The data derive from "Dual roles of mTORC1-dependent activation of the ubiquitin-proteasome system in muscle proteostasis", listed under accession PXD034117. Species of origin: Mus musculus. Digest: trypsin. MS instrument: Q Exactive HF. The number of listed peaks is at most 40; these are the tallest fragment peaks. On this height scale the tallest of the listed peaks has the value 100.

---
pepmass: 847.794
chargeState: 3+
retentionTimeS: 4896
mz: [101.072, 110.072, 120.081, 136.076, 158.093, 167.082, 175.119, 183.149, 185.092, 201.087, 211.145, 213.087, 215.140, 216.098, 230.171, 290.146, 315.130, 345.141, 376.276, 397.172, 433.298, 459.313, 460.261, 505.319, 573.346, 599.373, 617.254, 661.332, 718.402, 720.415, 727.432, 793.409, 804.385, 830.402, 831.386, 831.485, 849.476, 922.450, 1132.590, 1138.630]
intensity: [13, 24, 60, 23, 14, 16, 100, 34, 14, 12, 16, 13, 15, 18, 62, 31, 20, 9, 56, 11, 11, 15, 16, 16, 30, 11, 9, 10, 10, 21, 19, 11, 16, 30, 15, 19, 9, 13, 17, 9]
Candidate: [+229.1629]-LGAGAAGLYDPSTPLGPLPYPER
Estimated confidence: toss-up, 60%
Alternatives: n/a
Annotation: imm. Y at 136.076 | y1-NH3 at 158.093 | y1 at 175.119 | intact tag at 230.171 | b5 at 599.373 | y5 at 661.332 | b7 at 727.432 | y10 at 1138.630